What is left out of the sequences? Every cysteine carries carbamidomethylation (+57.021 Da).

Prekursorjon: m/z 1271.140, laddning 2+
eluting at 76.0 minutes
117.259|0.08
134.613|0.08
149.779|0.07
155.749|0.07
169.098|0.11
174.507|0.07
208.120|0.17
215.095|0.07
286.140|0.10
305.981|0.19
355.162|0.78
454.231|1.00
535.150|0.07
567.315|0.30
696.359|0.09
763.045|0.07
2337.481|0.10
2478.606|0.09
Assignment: (+26.02)-AAGEVLEPANLLAEEKDEDLLFE [40%]
Neutral mass: 2540.265 Da
Peak labels: {"b2": 169.098, "b4": 355.162, "b5": 454.231, "b6": 567.315, "b7": 696.359, "internal-GEV": 286.140}

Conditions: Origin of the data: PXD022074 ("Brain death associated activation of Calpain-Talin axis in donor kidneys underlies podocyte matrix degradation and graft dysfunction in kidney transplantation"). The material is from Homo sapiens. The sample: run type: fraction series; material: kidney cortex biopsy, pooled; fraction: gel slice 17. Proteins were cut into peptides with trypsin. Instrument for these spectra: Q Exactive HF.